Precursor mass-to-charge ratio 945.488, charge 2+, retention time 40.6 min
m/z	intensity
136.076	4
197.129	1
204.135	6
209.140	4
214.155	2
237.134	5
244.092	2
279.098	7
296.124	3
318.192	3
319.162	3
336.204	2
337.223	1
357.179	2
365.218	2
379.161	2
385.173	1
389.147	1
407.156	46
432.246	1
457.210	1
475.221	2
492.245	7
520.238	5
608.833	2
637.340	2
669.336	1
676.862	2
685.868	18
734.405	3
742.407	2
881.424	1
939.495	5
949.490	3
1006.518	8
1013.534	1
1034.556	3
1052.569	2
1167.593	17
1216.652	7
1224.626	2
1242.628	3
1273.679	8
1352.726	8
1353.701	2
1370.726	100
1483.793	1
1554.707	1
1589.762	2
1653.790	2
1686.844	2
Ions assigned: y2+ +GK 204.135, y3+ +D 319.162, y4+ +L 432.246, y7+ +SSK 734.405, y9+ +SQ 949.490, y10+ +G 1006.518, y12+ +PL 1216.652, y12++ 608.833, y13+ +G 1273.679, y13++ 637.340, y14+ +P 1370.726, y14++ 685.868, y15++ +I 742.407, b2+ +YD 279.098, b3+ +Q 407.156, b4+ +I 520.238, b16+ 1686.844, y14-H2O+ 1352.726, y14-NH3+ 1353.701, y14-H2O++ 676.862, b3-H2O+ 389.147, a3+ 379.161, a4+ 492.245, int(DQ) 244.092, int(DQI) 357.179, int(IPGP) 365.218, immonium Y 136.076
Putative IDs:
1. YDQIPGPLGSQSSKLDGK: 99%
Mods: none
Calculated monoisotopic mass: 1888.9531 Da
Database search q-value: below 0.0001
Source protein: Putative trihydroxynaphthalene reductase (tih, A7DWM6)
Residues: 13-30
Observed mass: 1888.961 Da
Probably co-isolated: HVVFGEVADDQSM(+15.99)NVVK/2 at m/z 945.45, with b2+ 237.134, b3+ 336.204, b6+ 669.336, y14+ 1554.707, y15+ 1653.790

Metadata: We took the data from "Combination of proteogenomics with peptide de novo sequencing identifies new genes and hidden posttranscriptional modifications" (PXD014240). The sample analysed here came from Sordaria macrospora. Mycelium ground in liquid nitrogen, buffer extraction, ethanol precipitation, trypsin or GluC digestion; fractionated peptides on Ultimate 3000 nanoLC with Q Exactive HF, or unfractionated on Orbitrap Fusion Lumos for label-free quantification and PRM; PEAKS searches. Experimental condition: strain: R19027 (wild type); genotype: wild type; genome: PRJNA391581; material: mycelium; time: 7 days; medium: BMM liquid medium; method: trypsin digestion, pH 8. Protease used: trypsin.